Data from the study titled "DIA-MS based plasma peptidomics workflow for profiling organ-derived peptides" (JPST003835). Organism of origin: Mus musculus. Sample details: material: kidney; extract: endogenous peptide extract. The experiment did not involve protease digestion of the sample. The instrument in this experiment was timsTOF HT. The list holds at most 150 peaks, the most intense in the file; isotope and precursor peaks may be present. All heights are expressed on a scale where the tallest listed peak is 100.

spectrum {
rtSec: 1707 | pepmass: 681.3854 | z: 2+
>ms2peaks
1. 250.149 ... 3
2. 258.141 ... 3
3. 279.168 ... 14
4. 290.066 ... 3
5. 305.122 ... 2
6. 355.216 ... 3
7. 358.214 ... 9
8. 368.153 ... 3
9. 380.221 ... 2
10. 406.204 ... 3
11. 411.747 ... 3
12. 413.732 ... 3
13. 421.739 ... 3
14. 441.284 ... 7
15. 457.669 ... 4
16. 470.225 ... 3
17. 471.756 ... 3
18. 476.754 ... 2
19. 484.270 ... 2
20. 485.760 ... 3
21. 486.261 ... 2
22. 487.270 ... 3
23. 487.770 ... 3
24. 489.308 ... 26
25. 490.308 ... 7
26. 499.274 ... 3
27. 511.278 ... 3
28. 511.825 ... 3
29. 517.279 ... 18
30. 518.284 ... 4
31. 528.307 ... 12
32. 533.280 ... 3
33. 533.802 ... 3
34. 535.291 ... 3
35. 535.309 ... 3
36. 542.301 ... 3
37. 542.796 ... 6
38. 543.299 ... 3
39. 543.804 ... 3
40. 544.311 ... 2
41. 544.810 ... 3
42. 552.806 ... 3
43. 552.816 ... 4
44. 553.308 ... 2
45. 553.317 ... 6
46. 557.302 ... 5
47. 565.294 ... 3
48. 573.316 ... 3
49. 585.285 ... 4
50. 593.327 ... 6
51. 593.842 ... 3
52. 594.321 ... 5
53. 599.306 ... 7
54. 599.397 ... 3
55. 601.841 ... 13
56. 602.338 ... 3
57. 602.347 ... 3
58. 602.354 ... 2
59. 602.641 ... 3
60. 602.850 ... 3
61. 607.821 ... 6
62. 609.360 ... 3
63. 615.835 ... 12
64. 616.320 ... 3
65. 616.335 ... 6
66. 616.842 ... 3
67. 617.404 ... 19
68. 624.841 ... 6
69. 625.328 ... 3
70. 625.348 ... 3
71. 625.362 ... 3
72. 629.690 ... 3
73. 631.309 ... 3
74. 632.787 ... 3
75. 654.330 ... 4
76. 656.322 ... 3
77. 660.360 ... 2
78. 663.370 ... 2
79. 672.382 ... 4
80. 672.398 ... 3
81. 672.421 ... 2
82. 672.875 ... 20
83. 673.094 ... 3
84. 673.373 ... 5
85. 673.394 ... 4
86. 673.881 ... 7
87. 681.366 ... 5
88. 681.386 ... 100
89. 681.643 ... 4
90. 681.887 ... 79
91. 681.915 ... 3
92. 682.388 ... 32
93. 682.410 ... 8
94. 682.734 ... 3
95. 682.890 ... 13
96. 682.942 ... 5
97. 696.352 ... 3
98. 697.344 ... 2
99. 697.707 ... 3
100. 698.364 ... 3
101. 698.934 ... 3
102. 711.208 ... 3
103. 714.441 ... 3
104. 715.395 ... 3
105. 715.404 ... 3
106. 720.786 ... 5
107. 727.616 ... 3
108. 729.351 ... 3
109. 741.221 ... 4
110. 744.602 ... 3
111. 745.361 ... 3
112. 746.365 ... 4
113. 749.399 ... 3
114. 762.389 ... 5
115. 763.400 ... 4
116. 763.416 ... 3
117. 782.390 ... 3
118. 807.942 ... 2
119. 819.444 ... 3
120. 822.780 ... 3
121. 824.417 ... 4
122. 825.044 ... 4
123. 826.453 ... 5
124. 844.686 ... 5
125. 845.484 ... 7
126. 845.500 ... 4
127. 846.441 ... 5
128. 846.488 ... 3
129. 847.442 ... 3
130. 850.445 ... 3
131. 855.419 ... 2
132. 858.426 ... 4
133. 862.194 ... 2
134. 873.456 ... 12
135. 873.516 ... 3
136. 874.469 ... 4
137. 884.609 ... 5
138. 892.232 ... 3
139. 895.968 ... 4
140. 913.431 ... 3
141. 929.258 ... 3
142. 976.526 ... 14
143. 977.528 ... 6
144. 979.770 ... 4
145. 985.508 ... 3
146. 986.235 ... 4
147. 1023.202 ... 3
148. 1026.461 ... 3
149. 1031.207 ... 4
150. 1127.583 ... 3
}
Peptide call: GSIKMNNKPLFL
Conf.: 0.99
Modified residues: none; Chemical formula: C62H104N16O16S; Mass error: +1.9 ppm; Matched intensity: 52%; Backbone bonds with an ion: 10 of 11
Assignments: {"258.141": "b3", "279.168": "y2", "358.214": "internal PLF", "476.754": "b9-H2O++", "485.760": "b9++", "486.261": "b9++ 13C", "487.270": "internal IKMN", "489.308": "y4", "490.308": "y4 13C", "499.274": "b5-H2O", "517.279": "b5", "518.284": "b5 13C", "542.301": "b10++", "552.816": "y9++", "553.317": "y9++ 13C", "609.360": "y10++", "615.835": "b11++", "616.335": "b11++ 13C", "616.842": "b11++ 13C2", "617.404": "y5", "631.309": "b6", "672.382": "p-H2O++", "672.875": "p-NH3++", "673.373": "p-NH3++ 13C", "681.386": "p++", "681.887": "p++ 13C", "682.388": "p++ 13C2", "682.890": "p++ 13C3", "745.361": "b7", "845.484": "y7", "846.488": "y7 13C", "873.456": "b8", "976.526": "y8", "977.528": "y8 13C"}